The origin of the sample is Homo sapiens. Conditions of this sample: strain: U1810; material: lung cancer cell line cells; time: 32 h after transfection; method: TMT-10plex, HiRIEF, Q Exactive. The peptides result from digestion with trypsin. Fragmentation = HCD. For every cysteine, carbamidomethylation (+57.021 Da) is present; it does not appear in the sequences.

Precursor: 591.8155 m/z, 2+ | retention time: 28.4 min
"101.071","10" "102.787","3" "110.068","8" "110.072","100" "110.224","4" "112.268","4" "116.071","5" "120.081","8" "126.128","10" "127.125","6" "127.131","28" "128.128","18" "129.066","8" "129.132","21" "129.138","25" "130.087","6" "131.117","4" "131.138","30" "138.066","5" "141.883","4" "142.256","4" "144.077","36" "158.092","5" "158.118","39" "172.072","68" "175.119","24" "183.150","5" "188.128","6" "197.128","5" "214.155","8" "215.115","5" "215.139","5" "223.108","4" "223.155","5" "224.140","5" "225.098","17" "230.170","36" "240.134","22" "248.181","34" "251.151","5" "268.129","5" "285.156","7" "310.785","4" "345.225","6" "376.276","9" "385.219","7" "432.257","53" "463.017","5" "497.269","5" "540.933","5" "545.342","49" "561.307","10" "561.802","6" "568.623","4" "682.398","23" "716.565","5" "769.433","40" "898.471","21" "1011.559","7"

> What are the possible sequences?
[Carbamyl]-QLESHLSLGR (confidence 99%)

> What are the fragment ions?
110.072  imm(H)
172.072  b1
432.257  y4
545.342  y5
769.433  y7
144.077  a1
175.119  y1
682.398  y6
898.471  y8
225.098  int. SH
101.071  imm(Q)
1011.559  y9
285.156  b2
385.219  y7^2+
345.225  y3
268.129  b2-17
215.115  y2-17
223.155  int. HL-28
251.151  int. HL
158.092  y1-17